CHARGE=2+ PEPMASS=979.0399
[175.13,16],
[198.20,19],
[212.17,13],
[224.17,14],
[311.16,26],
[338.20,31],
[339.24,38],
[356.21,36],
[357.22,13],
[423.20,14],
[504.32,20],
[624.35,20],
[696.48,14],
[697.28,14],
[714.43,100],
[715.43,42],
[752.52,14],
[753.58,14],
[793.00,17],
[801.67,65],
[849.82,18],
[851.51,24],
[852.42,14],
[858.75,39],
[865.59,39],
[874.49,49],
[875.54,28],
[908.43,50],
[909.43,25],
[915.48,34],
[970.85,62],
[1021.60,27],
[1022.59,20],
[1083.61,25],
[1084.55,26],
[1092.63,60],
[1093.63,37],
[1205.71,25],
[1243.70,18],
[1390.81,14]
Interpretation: KLNPNGGAIALGHPLGGSGAR, very high
Formula: C84H141N29O25; Error: -0.0 ppm; Protein match: Acyl-CoA dehydrogenase (MSMEG_5199, A0R2Q7); Order taken from the database: P4-N5, G7-A8, P14-L15, G16-A20
Fragment annotation:
[175.13,16] <y1>,
[198.20,19] <unknown>,
[212.17,13] <unknown>,
[224.17,14] <b2-H2O>,
[311.16,26] <unknown>,
[338.20,31] <b3-H2O>,
[339.24,38] <b3-NH3>,
[356.21,36] <b3>,
[357.22,13] <unknown>,
[423.20,14] <unknown>,
[504.32,20] <y6>,
[624.35,20] <b6>,
[696.48,14] <unknown>,
[697.28,14] <unknown>,
[714.43,100] <y8>,
[715.43,42] <y8 isotope>,
[752.52,14] <b8>,
[753.58,14] <unknown>,
[793.00,17] <unknown>,
[801.67,65] <y18^2+>,
[849.82,18] <unknown>,
[851.51,24] <y9>,
[852.42,14] <y9 isotope>,
[858.75,39] <y19^2+>,
[865.59,39] <b9>,
[874.49,49] <unknown>,
[875.54,28] <unknown>,
[908.43,50] <y10>,
[909.43,25] <y10 isotope>,
[915.48,34] <y20^2+>,
[970.85,62] <unknown>,
[1021.60,27] <y11>,
[1022.59,20] <y11 isotope>,
[1083.61,25] <unknown>,
[1084.55,26] <unknown>,
[1092.63,60] <y12>,
[1093.63,37] <y12 isotope>,
[1205.71,25] <y13>,
[1243.70,18] <b13>,
[1390.81,14] <y16>

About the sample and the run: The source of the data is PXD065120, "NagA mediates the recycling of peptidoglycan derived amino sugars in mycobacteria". Taxon: Mycolicibacterium smegmatis. Experimental condition: material: whole cells; medium: Middlebrook 7H9; time: mid-exponential phase (OD600 0.8); genotype: nagA deletion mutant. Proteins were subjected to digestion with trypsin. The measurements were made on Orbitrap Fusion. MS2 resolution: low (0.5 m/z tolerance).